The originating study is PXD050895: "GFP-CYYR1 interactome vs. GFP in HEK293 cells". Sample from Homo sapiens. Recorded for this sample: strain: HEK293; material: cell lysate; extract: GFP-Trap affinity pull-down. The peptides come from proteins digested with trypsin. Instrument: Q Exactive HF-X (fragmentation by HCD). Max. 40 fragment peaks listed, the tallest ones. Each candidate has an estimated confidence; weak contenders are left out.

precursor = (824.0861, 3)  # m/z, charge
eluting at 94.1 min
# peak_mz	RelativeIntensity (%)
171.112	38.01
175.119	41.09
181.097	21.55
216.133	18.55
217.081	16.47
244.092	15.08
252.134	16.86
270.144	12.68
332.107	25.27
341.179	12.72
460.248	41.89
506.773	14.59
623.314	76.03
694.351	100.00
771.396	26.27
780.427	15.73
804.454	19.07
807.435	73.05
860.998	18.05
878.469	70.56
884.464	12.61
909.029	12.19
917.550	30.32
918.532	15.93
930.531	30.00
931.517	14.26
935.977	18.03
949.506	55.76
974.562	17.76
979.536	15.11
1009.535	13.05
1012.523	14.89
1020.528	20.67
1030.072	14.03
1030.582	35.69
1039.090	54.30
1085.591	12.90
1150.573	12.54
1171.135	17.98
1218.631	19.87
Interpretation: GLSEDVSISKFFDDPM[Oxidation]LLELAK
Estimated probability: 0.60
Precursor neutral mass: 2469.236 Da
Annotation: 171.112 b2 | 930.531 y8 | 1150.573 y20++
Likely also present: QATKDAGVIAGLNVLRIINEPTAAAIAYGLDR/4 at m/z 824.46, with 175.119 y1 | 460.248 y4 | 623.314 y5 | 694.351 y6 | 771.396 b8 | 807.435 y7 | 878.469 y8 | 949.506 y9